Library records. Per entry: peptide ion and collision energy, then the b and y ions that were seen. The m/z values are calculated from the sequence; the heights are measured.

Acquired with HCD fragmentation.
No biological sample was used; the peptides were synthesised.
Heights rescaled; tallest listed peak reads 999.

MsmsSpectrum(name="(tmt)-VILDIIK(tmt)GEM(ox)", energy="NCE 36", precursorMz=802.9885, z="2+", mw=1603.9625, ms2={
    329.239: (999, "b1"),
    670.434: (939, "b4"),
    442.323: (659, "b2"),
    720.466: (599, "b9^2+"),
    627.433: (539, "b7^2+"),
    555.407: (480, "b3"),
    783.518: (360, "b5"),
    896.602: (280, "b6"),
    655.944: (210, "b8^2+"),
    709.375: (140, "y4"),
    166.053: (100, "y1"),
    822.459: (70, "y5"),
    1276.738: (70, "y9"),
    935.543: (60, "y6"),
    1163.654: (60, "y8"),
    1050.570: (40, "y7")
})

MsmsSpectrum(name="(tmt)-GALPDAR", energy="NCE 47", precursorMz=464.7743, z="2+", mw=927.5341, ms2={
    246.156: (999, "y2"),
    358.229: (460, "b2"),
    175.119: (410, "y1"),
    471.313: (260, "b3"),
    287.192: (150, "b1"),
    683.393: (90, "b5"),
    458.236: (30, "y4"),
    642.357: (10, "y6")
})

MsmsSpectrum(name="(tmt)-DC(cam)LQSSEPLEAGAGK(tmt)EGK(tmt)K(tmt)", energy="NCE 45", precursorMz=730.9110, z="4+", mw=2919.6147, ms2={
    505.228: (999, "b2"),
    345.197: (460, "b1"),
    618.312: (420, "b3"),
    746.370: (240, "b4"),
    376.276: (130, "y1"),
    833.402: (100, "b5"),
    1049.477: (70, "b7"),
    790.555: (60, "y3"),
    920.435: (60, "b6"),
    731.471: (50, "y8^2+"),
    766.990: (50, "y9^2+"),
    395.781: (40, "y3^2+"),
    831.511: (40, "y10^2+"),
    667.442: (30, "y6^2+"),
    936.580: (30, "y12^2+"),
    511.662: (20, "y9^3+"),
    624.722: (20, "y12^3+"),
    888.053: (20, "y11^2+"),
    919.598: (20, "y4"),
    460.302: (10, "y4^2+"),
    554.677: (10, "y10^3+"),
    702.961: (10, "y7^2+"),
    733.534: (10, "y2")
})

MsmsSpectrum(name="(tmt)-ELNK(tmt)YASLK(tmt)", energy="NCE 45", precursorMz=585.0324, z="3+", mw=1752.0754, ms2={
    359.213: (999, "b1"),
    376.276: (649, "y1"),
    472.297: (569, "b2"),
    576.392: (460, "y3"),
    647.429: (460, "y4"),
    586.340: (380, "b3"),
    810.492: (310, "y5"),
    489.360: (220, "y2"),
    553.834: (200, "b5^2+"),
    589.353: (170, "b6^2+"),
    632.869: (170, "b7^2+"),
    697.942: (80, "y8^2+"),
    584.379: (50, "y6^2+"),
    641.400: (50, "y7^2+"),
    943.598: (40, "b4"),
    689.411: (30, "b8^2+"),
    1177.698: (30, "b6"),
    1264.730: (20, "b7"),
    1167.750: (10, "y6")
})

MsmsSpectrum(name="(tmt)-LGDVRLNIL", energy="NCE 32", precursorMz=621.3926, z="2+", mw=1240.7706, ms2={
    515.303: (999, "b3"),
    727.482: (879, "y6"),
    555.845: (130, "b8^2+"),
    499.303: (120, "b7^2+"),
    343.254: (90, "b1"),
    385.740: (90, "b5^2+"),
    899.531: (80, "y8"),
    245.186: (30, "y2"),
    400.276: (20, "b2"),
    442.282: (20, "b6^2+"),
    628.414: (10, "y5"),
    842.509: (10, "y7")
})

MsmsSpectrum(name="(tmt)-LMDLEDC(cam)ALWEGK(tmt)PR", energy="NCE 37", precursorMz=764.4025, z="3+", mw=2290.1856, ms2={
    589.322: (999, "b3"),
    946.475: (739, "b6"),
    673.366: (729, "y9^2+"),
    1001.573: (649, "y6"),
    851.943: (529, "y12^2+"),
    343.729: (509, "y4^2+"),
    702.406: (470, "b4"),
    343.254: (460, "b1"),
    686.451: (460, "y4"),
    815.494: (450, "y5"),
    974.977: (380, "y14^2+"),
    831.448: (350, "b5"),
    272.172: (340, "y2"),
    1177.543: (330, "b8"),
    175.119: (280, "y1"),
    501.290: (270, "y6^2+"),
    1114.657: (270, "y7"),
    1290.627: (230, "b9"),
    1106.506: (220, "b7"),
    474.295: (210, "b2"),
    557.832: (170, "y7^2+"),
    730.880: (170, "y10^2+"),
    909.456: (150, "y13^2+"),
    1185.694: (120, "y8"),
    1345.725: (100, "y9"),
    593.351: (90, "y8^2+"),
    1010.518: (90, "b13^2+"),
    1460.752: (80, "y10"),
    1589.794: (80, "y11"),
    408.250: (70, "y5^2+"),
    795.401: (60, "y11^2+"),
    1605.749: (50, "b11"),
    629.430: (40, "y3"),
    1476.706: (30, "b10")
})

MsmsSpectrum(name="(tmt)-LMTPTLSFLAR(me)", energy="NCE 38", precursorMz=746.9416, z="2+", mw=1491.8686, ms2={
    189.135: (999, "y1"),
    343.254: (989, "b1"),
    918.541: (689, "y8"),
    474.295: (629, "b2"),
    575.342: (609, "b3"),
    1150.629: (549, "y10"),
    973.559: (320, "b7"),
    1019.588: (260, "y9"),
    773.443: (220, "b5"),
    1120.627: (180, "b8"),
    886.527: (120, "b6"),
    1233.711: (110, "b9"),
    1304.749: (100, "b10"),
    607.356: (90, "y5"),
    720.440: (70, "y6"),
    260.172: (60, "y2")
})

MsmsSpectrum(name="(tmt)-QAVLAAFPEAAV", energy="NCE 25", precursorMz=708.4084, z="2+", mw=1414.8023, ms2={
    930.561: (999, "b7"),
    783.493: (450, "b6"),
    486.256: (390, "y5"),
    712.456: (110, "b5"),
    633.324: (80, "y6"),
    641.418: (50, "b4"),
    528.334: (40, "b3"),
    1156.656: (30, "b9"),
    189.123: (20, "y2"),
    260.160: (20, "y3"),
    118.086: (10, "y1")
})

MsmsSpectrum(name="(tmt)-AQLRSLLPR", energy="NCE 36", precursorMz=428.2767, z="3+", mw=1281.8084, ms2={
    429.266: (999, "b2"),
    585.372: (999, "y5"),
    506.329: (789, "b7^2+"),
    449.787: (719, "b6^2+"),
    175.119: (639, "y1"),
    272.172: (619, "y2"),
    349.729: (410, "b4^2+"),
    385.256: (400, "y3"),
    498.340: (370, "y4"),
    301.207: (350, "b1"),
    393.245: (350, "b5^2+"),
    542.350: (300, "b3"),
    491.811: (160, "y8^2+"),
    427.782: (80, "y7^2+"),
    898.567: (70, "b6"),
    371.240: (60, "y6^2+"),
    193.132: (20, "y3^2+"),
    785.483: (20, "b5"),
    1011.651: (20, "b7"),
    136.589: (10, "y2^2+"),
    249.674: (10, "y4^2+"),
    698.451: (10, "b4")
})

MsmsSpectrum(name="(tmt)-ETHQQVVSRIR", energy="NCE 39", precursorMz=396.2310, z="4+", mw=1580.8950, ms2={
    460.260: (999, "b2"),
    359.213: (937, "b1"),
    175.119: (531, "y1"),
    493.299: (531, "y8^2+"),
    429.269: (468, "y7^2+"),
    365.240: (354, "y6^2+"),
    363.193: (343, "b4^2+"),
    597.319: (312, "b3"),
    427.222: (250, "b5^2+"),
    315.706: (229, "y5^2+"),
    288.203: (208, "y2"),
    630.405: (135, "y5"),
    299.163: (125, "b3^2+"),
    266.172: (104, "y4^2+"),
    374.888: (104, "y9^3+"),
    531.336: (94, "y4"),
    729.473: (62, "y6"),
    561.828: (52, "y9^2+"),
    222.656: (31, "y3^2+"),
    725.378: (31, "b4"),
    408.570: (21, "y10^3+"),
    444.304: (21, "y3"),
    857.532: (21, "y7")
})

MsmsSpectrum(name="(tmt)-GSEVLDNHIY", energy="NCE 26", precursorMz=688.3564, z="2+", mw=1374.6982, ms2={
    541.277: (999, "b8^2+"),
    944.489: (509, "b7"),
    597.819: (400, "b9^2+"),
    830.446: (240, "b6"),
    602.335: (70, "b4"),
    715.419: (60, "b5"),
    1081.548: (60, "b8"),
    546.267: (50, "y4"),
    295.165: (30, "y2"),
    432.224: (30, "y3"),
    503.266: (30, "b3"),
    661.294: (10, "y5")
})

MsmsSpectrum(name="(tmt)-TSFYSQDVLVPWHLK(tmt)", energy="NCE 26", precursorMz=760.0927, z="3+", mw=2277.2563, ms2={
    455.279: (999, "y5^2+"),
    909.551: (999, "y5"),
    1369.720: (340, "b10"),
    1058.499: (280, "b7"),
    1157.568: (190, "b8"),
    489.360: (170, "y2"),
    1270.652: (160, "b9"),
    626.419: (150, "y3"),
    376.276: (140, "y1"),
    504.813: (130, "y6^2+"),
    313.713: (110, "y3^2+"),
    728.382: (100, "b4"),
    610.889: (90, "y8^2+"),
    1008.619: (70, "y6"),
    812.498: (60, "y4"),
    952.001: (50, "b14^2+"),
    815.414: (40, "b5"),
    895.459: (40, "b13^2+"),
    406.753: (30, "y4^2+"),
    561.355: (30, "y7^2+"),
    1121.703: (30, "y7"),
    943.472: (20, "b6")
})

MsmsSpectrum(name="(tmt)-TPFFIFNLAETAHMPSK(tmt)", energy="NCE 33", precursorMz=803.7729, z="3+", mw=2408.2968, ms2={
    560.361: (999, "y3"),
    691.401: (340, "y4"),
    835.492: (310, "b5"),
    376.276: (260, "y1"),
    722.407: (250, "b4"),
    1096.603: (170, "b7"),
    331.218: (150, "b1"),
    828.460: (130, "y5"),
    982.560: (110, "b6"),
    575.339: (70, "b3"),
    1209.687: (70, "b8"),
    463.308: (60, "y2"),
    899.497: (60, "y6"),
    859.959: (50, "b13^2+"),
    1000.545: (50, "y7"),
    1280.724: (50, "b9"),
    1409.767: (50, "b10"),
    1129.587: (40, "y8"),
    1200.624: (40, "y9"),
    1510.814: (40, "b11"),
    1581.851: (40, "b12"),
    414.734: (30, "y5^2+"),
    1040.050: (30, "y16^2+"),
    925.479: (20, "b14^2+"),
    1574.820: (20, "y12"),
    500.776: (10, "y7^2+"),
    787.914: (10, "y12^2+")
})

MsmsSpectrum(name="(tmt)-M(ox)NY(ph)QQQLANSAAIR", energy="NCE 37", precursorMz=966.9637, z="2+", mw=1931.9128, ms2={
    175.119: (999, "y1"),
    702.389: (410, "y7"),
    815.473: (290, "y8"),
    631.352: (260, "y6"),
    1071.591: (260, "y10"),
    359.240: (220, "y3"),
    943.532: (220, "y9"),
    517.309: (200, "y5"),
    430.277: (190, "y4"),
    288.203: (170, "y2"),
    377.206: (170, "b1"),
    1199.649: (150, "y11"),
    1556.722: (130, "y13"),
    862.337: (80, "b4"),
    990.395: (80, "b5"),
    1118.454: (70, "b6"),
    734.278: (60, "b3"),
    1442.679: (60, "y12"),
    491.249: (50, "b2")
})